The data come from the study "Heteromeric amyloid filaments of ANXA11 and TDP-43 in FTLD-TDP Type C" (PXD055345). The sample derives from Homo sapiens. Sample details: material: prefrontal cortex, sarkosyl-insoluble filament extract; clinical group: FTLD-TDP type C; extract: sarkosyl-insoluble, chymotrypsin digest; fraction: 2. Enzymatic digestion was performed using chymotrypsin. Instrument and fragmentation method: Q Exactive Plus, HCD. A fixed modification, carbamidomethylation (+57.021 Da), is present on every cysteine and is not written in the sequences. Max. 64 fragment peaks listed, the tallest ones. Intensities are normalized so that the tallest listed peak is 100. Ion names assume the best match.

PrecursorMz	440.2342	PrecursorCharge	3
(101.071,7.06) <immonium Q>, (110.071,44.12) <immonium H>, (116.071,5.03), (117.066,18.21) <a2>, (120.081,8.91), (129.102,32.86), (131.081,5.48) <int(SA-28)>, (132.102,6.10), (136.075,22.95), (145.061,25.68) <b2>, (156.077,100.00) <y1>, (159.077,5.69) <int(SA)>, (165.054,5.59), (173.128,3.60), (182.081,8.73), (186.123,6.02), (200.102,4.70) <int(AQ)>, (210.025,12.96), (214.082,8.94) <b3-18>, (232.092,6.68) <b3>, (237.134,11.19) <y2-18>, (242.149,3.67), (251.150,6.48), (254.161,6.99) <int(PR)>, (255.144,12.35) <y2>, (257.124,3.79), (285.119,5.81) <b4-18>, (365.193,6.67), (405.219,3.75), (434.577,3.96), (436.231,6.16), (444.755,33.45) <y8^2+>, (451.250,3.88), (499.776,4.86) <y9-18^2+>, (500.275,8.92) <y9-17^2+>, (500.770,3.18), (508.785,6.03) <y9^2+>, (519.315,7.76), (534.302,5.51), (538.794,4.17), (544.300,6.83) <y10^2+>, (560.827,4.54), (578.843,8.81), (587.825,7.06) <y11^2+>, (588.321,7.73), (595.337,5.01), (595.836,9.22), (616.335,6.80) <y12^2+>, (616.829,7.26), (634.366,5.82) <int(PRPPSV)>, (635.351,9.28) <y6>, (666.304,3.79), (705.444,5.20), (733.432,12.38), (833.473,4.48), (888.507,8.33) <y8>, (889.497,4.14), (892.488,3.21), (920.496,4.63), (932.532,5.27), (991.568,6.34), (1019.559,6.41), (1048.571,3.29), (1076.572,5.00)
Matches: {"SGSAQPRPPSVVH": 0.99}
Modifications: none | Monoisotopic mass: 1317.6789 Da | Mass error: +1.4 ppm | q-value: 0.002 | Source protein: 2-oxoglutarate dehydrogenase-like, mitochondrial (OGDHL, Q9ULD0) | Protein's organism: Homo sapiens | Precursor neutral mass: 1317.681 Da | Termini: one end was not made by the enzyme | Order taken from the database: P6-R7, P8-V11